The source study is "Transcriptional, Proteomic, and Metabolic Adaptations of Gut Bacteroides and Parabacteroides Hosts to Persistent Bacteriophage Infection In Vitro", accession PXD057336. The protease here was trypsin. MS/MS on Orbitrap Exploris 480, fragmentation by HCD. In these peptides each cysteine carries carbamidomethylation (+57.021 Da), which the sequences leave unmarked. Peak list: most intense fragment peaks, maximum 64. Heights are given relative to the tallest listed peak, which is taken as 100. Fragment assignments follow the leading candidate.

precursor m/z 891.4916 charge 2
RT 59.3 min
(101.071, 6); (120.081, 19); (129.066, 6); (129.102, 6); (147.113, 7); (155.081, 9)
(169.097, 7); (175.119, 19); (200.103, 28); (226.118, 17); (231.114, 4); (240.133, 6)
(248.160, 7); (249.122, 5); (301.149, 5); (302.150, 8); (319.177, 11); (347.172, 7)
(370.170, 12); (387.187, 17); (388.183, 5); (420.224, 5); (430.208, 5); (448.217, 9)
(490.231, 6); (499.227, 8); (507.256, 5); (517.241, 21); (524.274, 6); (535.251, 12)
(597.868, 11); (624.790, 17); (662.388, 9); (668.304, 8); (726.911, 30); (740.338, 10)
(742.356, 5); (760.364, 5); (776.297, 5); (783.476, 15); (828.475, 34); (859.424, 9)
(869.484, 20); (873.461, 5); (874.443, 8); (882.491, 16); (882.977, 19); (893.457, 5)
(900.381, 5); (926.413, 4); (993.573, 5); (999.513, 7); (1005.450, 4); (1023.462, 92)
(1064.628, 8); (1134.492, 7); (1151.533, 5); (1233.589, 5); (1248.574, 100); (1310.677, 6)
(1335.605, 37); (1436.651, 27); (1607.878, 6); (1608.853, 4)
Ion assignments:
| m/z | ion |
|---|---|
| 175.119 | y1 +R |
| 783.476 | y7 |
| 597.868 | y11²⁺ |
| 662.388 | y12²⁺ +E |
| 726.911 | y13²⁺ +E |
| 999.513 | b9 |
| 1310.677 | b12 +PIT |
| 1607.878 | b15 +PVT |
| 993.573 | y9-NH3 |
| 1064.628 | y10-NH3 |
| 882.491 | precursor-H2O²⁺ |
| 882.977 | precursor-NH3²⁺ |
Top hit: LTDEELAARPITPVTR
Assignment confidence: very likely, 90%
Not ruled out: none found
Theoretical neutral mass: 1780.9683 Da; Mass error: +0.2 ppm; Explained intensity: 18%; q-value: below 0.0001; Protein's organism: Bacteroides intestinalis
Likely co-fragmented peptide: GAAFTSPQPGESEFETK (2+), giving b2 129.066, y1 147.113, b3 200.103, y2 248.160, b4 347.172, b5 448.217, y4 524.274, b6 535.251, b8 760.364, y8 926.413, y9 1023.462, y11 1248.574, y12 1335.605, y13 1436.651